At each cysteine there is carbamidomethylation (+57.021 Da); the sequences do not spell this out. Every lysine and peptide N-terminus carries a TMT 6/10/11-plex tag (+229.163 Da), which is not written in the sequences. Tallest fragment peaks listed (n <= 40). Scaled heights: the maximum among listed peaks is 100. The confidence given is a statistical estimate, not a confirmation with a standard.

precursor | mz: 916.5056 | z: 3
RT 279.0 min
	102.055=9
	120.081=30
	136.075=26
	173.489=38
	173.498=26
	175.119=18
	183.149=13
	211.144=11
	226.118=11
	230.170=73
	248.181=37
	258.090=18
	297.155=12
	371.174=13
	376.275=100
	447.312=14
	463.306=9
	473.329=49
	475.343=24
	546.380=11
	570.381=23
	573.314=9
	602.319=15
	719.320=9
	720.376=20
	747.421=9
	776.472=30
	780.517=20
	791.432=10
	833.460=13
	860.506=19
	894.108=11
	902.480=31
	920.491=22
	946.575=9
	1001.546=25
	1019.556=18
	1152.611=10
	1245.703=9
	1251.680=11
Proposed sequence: EDVFLSVPCILGQNGISDVVK (high)
Modifications: only the fixed ones; Molecular formula: C117[13C]8H205N27[15N]2O37S; Calculated monoisotopic mass: 2746.4981 Da; Matched intensity: 49%; Bonds covered: 9 of 20; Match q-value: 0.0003; Precursor neutral mass: 2746.495 Da; Order not fixed by the main ion series: E1-F4, P8-L11, G12-N14, G15-I16, S17-V19
Annotated peaks:
- 102.055: Imm-E
- 120.081: Imm-F
- 230.170: cleaved tag
- 371.174: int. PCI
- 376.275: y_1+
- 475.343: y_2+
- 720.376: b_4+
- 776.472: y_5+
- 833.460: b_5+
- 902.480: b_6-H2O+
- 920.491: b_6+
- 946.575: y_7+
- 1001.546: b_7-H2O+
- 1019.556: b_7+
- 1245.703: y_10+

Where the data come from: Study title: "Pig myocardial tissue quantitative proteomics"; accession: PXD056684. Source organism: Sus scrofa domesticus. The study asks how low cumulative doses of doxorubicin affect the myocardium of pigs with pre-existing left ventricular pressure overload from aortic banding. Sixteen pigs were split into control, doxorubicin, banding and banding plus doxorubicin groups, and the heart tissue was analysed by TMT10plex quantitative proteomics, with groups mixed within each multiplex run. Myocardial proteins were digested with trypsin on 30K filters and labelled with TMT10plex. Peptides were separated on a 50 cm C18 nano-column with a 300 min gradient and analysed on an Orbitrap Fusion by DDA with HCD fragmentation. Digest: trypsin. The mass spectrometer used was Orbitrap Fusion, with HCD as the fragmentation method.